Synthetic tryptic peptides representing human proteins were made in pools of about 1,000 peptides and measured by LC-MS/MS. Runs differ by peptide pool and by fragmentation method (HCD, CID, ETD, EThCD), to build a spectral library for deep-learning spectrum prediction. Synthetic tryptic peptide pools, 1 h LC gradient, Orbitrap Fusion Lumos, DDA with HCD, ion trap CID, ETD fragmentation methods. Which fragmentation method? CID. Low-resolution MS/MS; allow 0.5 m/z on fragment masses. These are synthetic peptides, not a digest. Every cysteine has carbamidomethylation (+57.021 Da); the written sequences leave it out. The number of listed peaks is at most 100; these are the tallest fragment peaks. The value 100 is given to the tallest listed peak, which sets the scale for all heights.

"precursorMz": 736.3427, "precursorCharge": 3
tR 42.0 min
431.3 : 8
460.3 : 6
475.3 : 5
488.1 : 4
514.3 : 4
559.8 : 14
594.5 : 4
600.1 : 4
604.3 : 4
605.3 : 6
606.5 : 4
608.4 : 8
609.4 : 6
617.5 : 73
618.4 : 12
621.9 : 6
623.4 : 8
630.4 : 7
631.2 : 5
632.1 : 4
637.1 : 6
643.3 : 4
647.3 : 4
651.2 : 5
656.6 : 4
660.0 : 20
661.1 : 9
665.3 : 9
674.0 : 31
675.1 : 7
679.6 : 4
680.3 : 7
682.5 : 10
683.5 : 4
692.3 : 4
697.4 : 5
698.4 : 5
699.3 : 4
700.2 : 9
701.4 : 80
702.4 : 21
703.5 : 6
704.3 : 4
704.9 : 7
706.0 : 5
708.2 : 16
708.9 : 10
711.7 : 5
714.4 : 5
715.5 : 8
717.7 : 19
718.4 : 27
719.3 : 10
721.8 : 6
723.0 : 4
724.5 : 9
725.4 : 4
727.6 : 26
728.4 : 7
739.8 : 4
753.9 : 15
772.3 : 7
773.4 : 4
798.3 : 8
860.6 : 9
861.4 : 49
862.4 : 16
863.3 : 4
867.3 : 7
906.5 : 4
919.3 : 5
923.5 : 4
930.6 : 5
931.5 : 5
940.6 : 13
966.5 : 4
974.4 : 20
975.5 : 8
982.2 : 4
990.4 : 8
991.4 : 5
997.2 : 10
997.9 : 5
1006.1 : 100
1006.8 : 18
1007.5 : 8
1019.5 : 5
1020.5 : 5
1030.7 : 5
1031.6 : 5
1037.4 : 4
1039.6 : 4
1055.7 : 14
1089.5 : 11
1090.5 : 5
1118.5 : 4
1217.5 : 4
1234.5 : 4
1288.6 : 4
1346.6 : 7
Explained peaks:
475.3 → y4
604.3 → y5
701.4 → y6
861.4 → y7
1089.5 → y9
1288.6 → y11
718.4 → y12^2
860.6 → y14^2
940.6 → y15^2
1006.1 → y16^2
1055.7 → y17^2
772.3 → b6
919.3 → b7
990.4 → b8
1118.5 → b9
559.8 → b9^2
617.5 → b10^2
1346.6 → b11
674.0 → b11^2
753.9 → b12^2
974.4 → y8 or b16^2
702.4 → y6+i
773.4 → b6+i
862.4 → y7+i
991.4 → b8+i
1090.5 → y9+i
Match: PVMCFHFAQDLCPEQSLK
Probability correct: 0.99
Other candidates: none
Mods: only the fixed ones
Theoretical neutral mass: 2206.0010 Da
Mass error: +2.4 ppm
Matched intensity: 52%
Bond coverage: 13 of 17
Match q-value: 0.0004
Neutral mass: 2206.006 Da
Termini: one end was not made by the enzyme